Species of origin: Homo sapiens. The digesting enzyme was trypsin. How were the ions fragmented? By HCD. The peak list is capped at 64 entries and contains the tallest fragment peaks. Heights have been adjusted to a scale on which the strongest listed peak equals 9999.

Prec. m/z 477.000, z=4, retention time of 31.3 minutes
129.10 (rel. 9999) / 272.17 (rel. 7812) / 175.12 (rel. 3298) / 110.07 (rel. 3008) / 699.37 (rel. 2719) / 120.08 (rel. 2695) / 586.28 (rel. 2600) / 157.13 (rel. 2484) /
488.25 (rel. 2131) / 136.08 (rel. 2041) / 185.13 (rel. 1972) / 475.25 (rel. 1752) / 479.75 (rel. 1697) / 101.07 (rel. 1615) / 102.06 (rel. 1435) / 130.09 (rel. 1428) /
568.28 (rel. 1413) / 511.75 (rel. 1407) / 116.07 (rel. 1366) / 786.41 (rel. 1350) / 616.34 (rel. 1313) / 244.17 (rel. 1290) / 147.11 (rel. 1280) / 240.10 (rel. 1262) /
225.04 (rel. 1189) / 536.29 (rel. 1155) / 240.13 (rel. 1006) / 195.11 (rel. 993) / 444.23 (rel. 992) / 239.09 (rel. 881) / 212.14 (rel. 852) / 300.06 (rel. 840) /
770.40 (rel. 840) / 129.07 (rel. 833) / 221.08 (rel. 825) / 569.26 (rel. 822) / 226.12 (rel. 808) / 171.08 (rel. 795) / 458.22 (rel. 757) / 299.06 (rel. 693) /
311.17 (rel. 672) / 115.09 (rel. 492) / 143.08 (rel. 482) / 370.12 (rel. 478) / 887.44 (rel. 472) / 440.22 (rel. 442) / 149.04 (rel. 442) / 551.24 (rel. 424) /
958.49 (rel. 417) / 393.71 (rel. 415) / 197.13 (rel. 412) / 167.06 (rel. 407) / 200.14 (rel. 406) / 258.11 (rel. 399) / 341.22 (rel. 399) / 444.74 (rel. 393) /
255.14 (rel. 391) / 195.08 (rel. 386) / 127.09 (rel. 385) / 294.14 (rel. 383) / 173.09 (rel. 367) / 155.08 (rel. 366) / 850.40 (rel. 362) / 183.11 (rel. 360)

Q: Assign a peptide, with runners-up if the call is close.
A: KAEEQLALATSM(+15.99)KSEPR (firm, 99%)

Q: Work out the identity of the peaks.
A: y1 (175.12), y2 (272.17), y4 (488.25), y5 (616.34), y7 (850.40), y9++ (511.75), b2 (200.14), b4 (458.22), b5 (586.28), b6 (699.37), b7 (770.40), y2-NH3 (255.14), y7-CH4SO (786.41), y9-CH4SO (958.49), y9-CH4SO++ (479.75), b2-NH3 (183.11), b3-H2O (311.17), b4-H2O (440.22), b5-H2O (568.28), b5-NH3 (569.26), immonium Q (101.07), immonium E (102.06)

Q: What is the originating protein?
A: Neutrophil cytosol factor 2 (NCF2, P19878), residues 139 to 155.